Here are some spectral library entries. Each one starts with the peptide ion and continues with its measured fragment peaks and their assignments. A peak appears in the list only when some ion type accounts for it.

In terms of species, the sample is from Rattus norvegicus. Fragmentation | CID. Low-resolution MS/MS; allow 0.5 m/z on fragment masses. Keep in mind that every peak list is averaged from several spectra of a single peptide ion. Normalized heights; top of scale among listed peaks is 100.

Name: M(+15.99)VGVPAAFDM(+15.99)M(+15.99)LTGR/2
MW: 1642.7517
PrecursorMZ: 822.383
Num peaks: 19
219.13 8 a2
232.13 1 y2
247.13 20 b2
304.17 30 b3
333.20 2 y3
375.23 34 a4
385.20 1 b4-H2O
403.23 26 b4
571.30 2 b6
612.37 2 y11-H2O++
621.30 27 y11++
642.40 2 b7
740.40 5 y6
855.43 4 y7
1002.53 7 y8
1073.57 6 y9
1144.53 3 y10
1241.67 100 y11
1397.77 7 y13
Posterior probability: 0.99

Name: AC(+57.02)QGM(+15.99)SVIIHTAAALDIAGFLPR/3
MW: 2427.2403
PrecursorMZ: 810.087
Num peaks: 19
175.13 3 y1
204.10 8 a2
232.10 33 b2
255.17 4 y2-NH3
272.20 12 y2
360.17 13 b3
385.27 12 y3
417.20 7 b4
532.40 14 y4
589.43 80 y5
660.47 67 y6
714.37 22 b14++
773.57 51 y7
783.53 13 y15++
888.57 100 y8
933.13 23 y18++
1001.67 55 y9
1035.20 97 y20++
1452.93 16 y14
Posterior probability: 0.99

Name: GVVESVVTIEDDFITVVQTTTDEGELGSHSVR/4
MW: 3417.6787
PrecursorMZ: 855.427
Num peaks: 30
120.07 26 immonium F
256.17 29 b3
286.17 15 b6++
361.23 22 y3
454.23 21 b5-H2O
553.30 34 b6-H2O
571.30 40 b6
642.33 42 y6
670.37 39 b7
694.33 30 y13++
744.87 50 y14++
755.43 37 y7
771.43 31 b8
808.90 58 y15++
843.43 35 b16-H2O++
858.43 100 y16++
866.50 41 b9-H2O or y8-H2O
884.50 33 y8 or b9
907.97 37 y17++
941.50 44 y9
950.47 29 y26+++
958.47 65 y18++
1015.03 36 y19++
1070.53 42 y10
1185.57 30 y11
1243.60 25 b12
1286.60 28 y12
1387.67 29 y13
1390.70 29 b13
1488.67 28 y14
Posterior probability: 0.99